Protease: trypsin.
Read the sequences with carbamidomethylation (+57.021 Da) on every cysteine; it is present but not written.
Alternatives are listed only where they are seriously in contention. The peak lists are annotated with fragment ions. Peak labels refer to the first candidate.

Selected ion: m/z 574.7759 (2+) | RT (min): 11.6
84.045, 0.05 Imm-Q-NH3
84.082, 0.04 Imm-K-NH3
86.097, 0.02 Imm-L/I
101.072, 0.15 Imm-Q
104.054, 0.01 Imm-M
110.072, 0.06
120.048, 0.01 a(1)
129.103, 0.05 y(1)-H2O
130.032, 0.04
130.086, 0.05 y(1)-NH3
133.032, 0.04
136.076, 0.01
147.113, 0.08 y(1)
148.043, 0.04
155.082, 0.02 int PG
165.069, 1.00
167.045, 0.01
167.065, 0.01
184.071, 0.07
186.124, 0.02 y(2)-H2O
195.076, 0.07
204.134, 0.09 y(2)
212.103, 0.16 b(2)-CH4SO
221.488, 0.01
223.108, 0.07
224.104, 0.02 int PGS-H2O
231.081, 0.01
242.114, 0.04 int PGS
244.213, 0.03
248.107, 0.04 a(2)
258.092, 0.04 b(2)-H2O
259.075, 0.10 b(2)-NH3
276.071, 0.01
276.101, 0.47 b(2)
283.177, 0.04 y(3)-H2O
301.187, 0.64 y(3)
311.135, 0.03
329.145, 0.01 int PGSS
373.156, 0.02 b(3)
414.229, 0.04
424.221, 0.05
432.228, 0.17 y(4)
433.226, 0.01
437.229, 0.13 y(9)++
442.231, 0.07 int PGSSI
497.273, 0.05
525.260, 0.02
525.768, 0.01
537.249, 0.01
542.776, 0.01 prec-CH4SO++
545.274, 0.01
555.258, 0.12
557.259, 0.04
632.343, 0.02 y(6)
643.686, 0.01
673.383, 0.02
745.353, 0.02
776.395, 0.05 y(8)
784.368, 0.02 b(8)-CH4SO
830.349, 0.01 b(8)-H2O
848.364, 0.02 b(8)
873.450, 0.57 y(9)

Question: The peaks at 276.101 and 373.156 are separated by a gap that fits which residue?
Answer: Peak-to-peak difference 97.055; matches proline (P), residue mass 97.053.

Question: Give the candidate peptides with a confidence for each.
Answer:
- M[Oxidation]QPGSSIMPGK, firm, 99%